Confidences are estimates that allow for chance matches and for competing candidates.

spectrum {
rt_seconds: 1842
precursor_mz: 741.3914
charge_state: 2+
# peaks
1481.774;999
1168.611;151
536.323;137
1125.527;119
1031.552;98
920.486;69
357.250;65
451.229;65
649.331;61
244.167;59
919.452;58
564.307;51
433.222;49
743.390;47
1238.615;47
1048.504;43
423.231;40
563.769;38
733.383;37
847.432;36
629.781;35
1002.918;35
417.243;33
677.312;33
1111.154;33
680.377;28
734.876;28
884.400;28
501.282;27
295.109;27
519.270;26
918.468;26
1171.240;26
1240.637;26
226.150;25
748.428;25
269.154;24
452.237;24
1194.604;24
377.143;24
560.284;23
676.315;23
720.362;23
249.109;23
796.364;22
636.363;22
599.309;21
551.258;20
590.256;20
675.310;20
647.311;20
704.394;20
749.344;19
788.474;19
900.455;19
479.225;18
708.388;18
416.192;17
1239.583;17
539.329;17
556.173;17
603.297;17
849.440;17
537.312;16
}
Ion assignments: 244.167 y2 +PK, 357.250 y3 +I, 733.383 y6 +NFD, 847.432 y7 +N, 918.468 y8 +A, 1031.552 y9 +I, 1168.611 y10 +H, 649.331 y11++ +E, 451.229 b4, 1125.527 b10, 1238.615 b11 +I, 900.455 y8-H2O, 433.222 b4-H2O, 1481.774 p, 377.143 NFD internal
Interpretation: LAEHIANNFDIPK
Confidence in the match: confident, 99%
Modified residues: none | Formula: C67H104N18O20 | Theoretical neutral mass: 1480.7674 Da | Precursor mass error: +0.6 ppm | Matched intensity: 56% | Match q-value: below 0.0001 | Taxon: Brucella abortus | Order taken from the database: L1-A2, N8-D10, P12-K13

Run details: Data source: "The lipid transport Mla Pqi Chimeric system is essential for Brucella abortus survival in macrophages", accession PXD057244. Species of origin: Brucella abortus. Conditions of this sample: material: cell lysate; extract: Strep-tag affinity pull-down of MpcA (MagStrep XT beads). Digestion enzyme: trypsin. Which instrument? timsTOF Pro.